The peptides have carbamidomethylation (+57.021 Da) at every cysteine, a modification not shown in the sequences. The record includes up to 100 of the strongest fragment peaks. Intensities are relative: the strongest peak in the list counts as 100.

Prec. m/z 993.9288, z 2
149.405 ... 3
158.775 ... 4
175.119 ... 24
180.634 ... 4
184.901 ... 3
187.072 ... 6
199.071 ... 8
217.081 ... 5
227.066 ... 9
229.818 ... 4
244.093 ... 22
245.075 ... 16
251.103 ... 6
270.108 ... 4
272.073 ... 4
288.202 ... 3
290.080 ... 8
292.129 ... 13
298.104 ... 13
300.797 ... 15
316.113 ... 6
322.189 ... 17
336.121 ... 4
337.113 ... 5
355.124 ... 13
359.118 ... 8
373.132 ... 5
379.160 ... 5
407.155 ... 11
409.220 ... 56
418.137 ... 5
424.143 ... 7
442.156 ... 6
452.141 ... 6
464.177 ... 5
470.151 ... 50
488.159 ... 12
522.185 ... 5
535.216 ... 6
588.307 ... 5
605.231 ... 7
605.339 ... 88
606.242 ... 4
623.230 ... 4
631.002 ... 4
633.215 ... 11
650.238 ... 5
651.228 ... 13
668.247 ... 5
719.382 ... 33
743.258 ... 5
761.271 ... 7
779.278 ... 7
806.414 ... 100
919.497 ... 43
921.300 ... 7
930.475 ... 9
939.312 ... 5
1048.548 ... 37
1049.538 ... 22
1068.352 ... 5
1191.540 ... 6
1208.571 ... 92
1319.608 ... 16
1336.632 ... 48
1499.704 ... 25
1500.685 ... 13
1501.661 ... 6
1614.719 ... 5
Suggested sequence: EDAGDYQCEISNPVSFR [high, 99%]
Mods: only the fixed ones; Molecular formula: C83H123N23O32S; Calculated monoisotopic mass: 1985.8425 Da; Error: +0.3 ppm; Matched intensity: 83%; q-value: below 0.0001; Protein match: Cell adhesion molecule CEACAM1 (Ceacam1, P16573); Protein's organism: Rattus norvegicus; Precursor neutral mass: 1985.843 Da
Labelled peaks: 175.119 (y1+) | 187.072 (internal-DA) | 217.081 (a2+) | 227.066 (b2-H2O+) | 244.093 (internal-DAG) | 245.075 (b2+) | 290.080 (internal-CE) | 292.129 (internal-YQ) | 298.104 (b3-H2O+) | 316.113 (b3+) | 322.189 (y2+) | 336.121 (internal-GDY) | 355.124 (b4-H2O+) | 359.118 (internal-DAGD) | 373.132 (b4+) | 407.155 (internal-DYQ) | 409.220 (y3+) | 418.137 (internal-QCE) | 464.177 (internal-GDYQ) | 470.151 (b5-H2O+) | 488.159 (b5+) | 588.307 (y5-NH3+) | 605.339 (y5+) | 623.230 (a6+) | 633.215 (b6-H2O+) | 651.228 (b6+) | 719.382 (y6+) | 761.271 (b7-H2O+) | 779.278 (b7+) | 806.414 (y7+) | 919.497 (y8+) | 921.300 (b8-H2O+) | 939.312 (b8+) | 1048.548 (y9+) | 1068.352 (b9+) | 1191.540 (y10-NH3+) | 1208.571 (y10+) | 1319.608 (y11-NH3+) | 1336.632 (y11+) | 1499.704 (y12+) | 1614.719 (y13+)

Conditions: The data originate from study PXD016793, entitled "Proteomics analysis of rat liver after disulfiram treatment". Species of origin: Rattus norvegicus. Sample details: strain: Sprague-Dawley; material: liver; treatment: disulfiram; dose: 100 mg/kg body weight; medium: standard diet; time: 12 weeks. The peptides come from proteins digested with trypsin. Instrument: Q Exactive; fragmentation: HCD.